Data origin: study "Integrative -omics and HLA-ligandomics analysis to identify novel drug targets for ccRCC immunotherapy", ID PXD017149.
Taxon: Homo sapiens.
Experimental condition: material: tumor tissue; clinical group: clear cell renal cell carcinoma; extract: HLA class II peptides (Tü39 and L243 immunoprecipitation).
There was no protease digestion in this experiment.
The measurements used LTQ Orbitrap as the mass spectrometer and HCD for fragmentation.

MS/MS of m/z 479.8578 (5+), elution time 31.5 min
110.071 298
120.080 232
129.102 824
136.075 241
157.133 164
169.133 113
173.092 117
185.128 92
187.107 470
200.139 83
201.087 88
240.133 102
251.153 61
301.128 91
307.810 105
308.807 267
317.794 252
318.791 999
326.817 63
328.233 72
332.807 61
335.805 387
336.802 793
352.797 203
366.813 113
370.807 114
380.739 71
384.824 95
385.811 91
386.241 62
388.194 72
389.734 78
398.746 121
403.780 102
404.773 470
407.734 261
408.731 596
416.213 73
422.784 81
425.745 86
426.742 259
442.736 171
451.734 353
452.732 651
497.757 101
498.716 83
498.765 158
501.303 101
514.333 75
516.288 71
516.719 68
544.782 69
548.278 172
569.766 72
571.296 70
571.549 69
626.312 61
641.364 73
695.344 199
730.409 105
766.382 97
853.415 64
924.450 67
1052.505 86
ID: LAEYHAKATEHLSTLSEKAKPA [strong]
Mods: none | Formula: C106H171N29O34 | Error: -0.7 ppm | Matched intensity: 16% | Bond coverage: 9 of 21 | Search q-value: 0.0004 | Residues whose order the peaks leave open: L1-A2, E3-A8, T9-E10, S13-L15, S16-E17, A19-K20, P21-A22
Annotated peaks:
187.107	y2
110.071	H immonium
136.075	Y immonium
442.736	b8^2
157.133	a2
730.409	y7
185.128	b2
514.333	y5
641.364	y12^2
516.288	y10^2
386.241	y4
626.312	b11^2